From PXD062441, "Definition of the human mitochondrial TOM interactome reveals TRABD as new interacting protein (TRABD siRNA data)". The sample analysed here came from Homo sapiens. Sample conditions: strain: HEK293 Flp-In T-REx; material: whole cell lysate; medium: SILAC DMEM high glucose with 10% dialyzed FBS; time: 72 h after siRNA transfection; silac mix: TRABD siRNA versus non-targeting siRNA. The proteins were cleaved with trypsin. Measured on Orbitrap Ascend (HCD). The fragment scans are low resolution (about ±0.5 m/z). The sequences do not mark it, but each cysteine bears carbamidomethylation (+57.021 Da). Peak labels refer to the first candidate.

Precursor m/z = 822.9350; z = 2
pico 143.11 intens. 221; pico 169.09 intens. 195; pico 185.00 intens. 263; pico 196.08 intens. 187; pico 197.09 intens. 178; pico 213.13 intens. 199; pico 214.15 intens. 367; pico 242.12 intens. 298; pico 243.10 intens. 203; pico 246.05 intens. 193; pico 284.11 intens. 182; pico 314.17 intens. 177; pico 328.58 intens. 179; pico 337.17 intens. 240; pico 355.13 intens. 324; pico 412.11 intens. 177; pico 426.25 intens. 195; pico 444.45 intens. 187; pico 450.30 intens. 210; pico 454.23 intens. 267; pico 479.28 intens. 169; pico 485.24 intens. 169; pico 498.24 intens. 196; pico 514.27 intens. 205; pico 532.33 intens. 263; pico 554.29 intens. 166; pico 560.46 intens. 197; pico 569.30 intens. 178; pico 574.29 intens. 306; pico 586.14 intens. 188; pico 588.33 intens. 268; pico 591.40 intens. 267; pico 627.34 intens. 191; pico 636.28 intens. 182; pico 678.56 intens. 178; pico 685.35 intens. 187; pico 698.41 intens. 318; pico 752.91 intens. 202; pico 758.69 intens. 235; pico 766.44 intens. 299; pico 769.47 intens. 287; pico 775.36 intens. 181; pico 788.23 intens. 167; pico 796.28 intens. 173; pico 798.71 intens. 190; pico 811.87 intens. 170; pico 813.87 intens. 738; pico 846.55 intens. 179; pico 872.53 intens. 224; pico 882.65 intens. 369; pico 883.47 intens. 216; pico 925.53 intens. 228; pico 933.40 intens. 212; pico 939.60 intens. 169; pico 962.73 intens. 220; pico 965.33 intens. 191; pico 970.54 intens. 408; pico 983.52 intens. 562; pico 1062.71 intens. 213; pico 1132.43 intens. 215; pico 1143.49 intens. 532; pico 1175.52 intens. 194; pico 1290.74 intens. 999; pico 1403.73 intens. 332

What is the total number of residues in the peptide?
14 residues in total.

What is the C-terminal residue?
Arginine, i.e. R.

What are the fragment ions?
185.00: y1
214.15: a2
242.12: b2
314.17: y2
337.17: b3-H2O
355.13: b3
426.25: y3-NH3
485.24: b4-NH3
514.27: y4
627.34: y5
698.41: y6
769.47: y7
813.87: precursor-H2O²⁺
882.65: y8
883.47: y8 13C
983.52: y9
1143.49: y10
1290.74: y11
1403.73: y12

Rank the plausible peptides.
QLIFCTLAALAEER[Label:13C(6)15N(4)]
Confidence: 99%

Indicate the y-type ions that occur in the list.
y1, y2, y4, y5, y6, y7, y8, y9, y10, y11 and y12.

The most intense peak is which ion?
The ion y11 accounts for m/z 1290.74: the last 11 residues (FCTLAALAEER), charge 1+.